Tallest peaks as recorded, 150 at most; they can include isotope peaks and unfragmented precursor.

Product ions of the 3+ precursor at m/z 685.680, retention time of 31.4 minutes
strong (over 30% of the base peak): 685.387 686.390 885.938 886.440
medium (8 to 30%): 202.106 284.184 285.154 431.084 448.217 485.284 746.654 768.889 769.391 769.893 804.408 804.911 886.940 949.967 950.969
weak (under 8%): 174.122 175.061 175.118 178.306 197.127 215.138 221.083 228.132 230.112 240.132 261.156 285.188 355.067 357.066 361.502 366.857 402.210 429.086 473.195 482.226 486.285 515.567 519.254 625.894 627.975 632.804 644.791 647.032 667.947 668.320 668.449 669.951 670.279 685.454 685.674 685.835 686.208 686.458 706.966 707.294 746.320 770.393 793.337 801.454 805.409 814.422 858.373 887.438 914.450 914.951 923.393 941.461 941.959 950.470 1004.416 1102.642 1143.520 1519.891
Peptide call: [+57.0215]-VQYAPERPGPQPTAETTR (speculative, 35%)
Peak identities:
ion	m/z
y1	175.118
b2	285.154
b3	448.217
b4	519.254
p(3+)	685.674
y14(2+)	768.889
y14(2+) iso1	769.391
y14(2+) iso2	769.893
y14(2+) iso3	770.393
y15(2+)	804.408
y15(2+) iso1	804.911
y15(2+) iso2	805.409
y16(2+)	885.938
y16(2+) iso1	886.440
y16(2+) iso2	886.940
y16(2+) iso3	887.438
y17-NH3(2+)	941.461
y17-NH3(2+) iso1	941.959
y17(2+)	949.967
y17(2+) iso1	950.470
y17(2+) iso2	950.969

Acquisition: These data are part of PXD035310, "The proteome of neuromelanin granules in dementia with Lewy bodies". This one is from Homo sapiens. Proteolytic enzyme: trypsin. Acquisition details: instrument Orbitrap Fusion Lumos, fragmentation HCD.